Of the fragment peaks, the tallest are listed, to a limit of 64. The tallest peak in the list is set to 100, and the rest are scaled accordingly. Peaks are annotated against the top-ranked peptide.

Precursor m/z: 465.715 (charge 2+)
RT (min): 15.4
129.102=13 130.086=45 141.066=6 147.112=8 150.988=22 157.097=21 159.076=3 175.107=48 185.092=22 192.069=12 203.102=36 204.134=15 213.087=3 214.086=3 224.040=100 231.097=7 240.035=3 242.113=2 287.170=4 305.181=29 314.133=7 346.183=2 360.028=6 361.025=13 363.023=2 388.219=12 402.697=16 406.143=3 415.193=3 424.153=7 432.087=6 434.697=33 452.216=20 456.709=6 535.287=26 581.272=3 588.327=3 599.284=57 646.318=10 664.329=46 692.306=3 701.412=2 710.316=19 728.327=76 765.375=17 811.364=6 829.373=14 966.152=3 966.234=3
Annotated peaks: 147.112 [y1+], 204.134 [y2+], 305.181 [y3+], 452.216 [y4+], 599.284 [y5+], 728.327 [y6+], 829.373 [y7+], 415.193 [y7++], 203.102 [b2+], 129.102 [y1-H2O+], 130.086 [y1-NH3+], 287.170 [y3-H2O+], 388.219 [y4-CH4SO+], 535.287 [y5-CH4SO+], 581.272 [y5-H2O+], 664.329 [y6-CH4SO+], 710.316 [y6-H2O+], 765.375 [y7-CH4SO+], 811.364 [y7-H2O+], 185.092 [b2-H2O+], 314.133 [b3-H2O+], 175.107 [a2+], 456.709 [precursor-H2O++], 141.066 [internal TG-H2O], 159.076 [internal TG], 213.087 [internal TE-H2O], 231.097 [internal TE], 406.143 [internal EFM[+15.9949]-H2O], 424.153 [internal EFM[+15.9949]]
Proposed peptide: TTEFM[+15.9949]TGK (99%)
Chemical formula: C39H63N9O15S
Explained intensity: 68%
Backbone bonds with an ion: 7 of 7
Taxon: Spironucleus salmonicida
Neutral mass: 929.415 Da
Residues the ladder does not order: none

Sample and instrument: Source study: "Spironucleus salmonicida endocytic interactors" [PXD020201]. Material from Spironucleus salmonicida was analysed. Recorded for this sample: extract: native anti-HA co-immunoprecipitation eluate. The sample was digested using trypsin. MS/MS acquired on Orbitrap Fusion Lumos.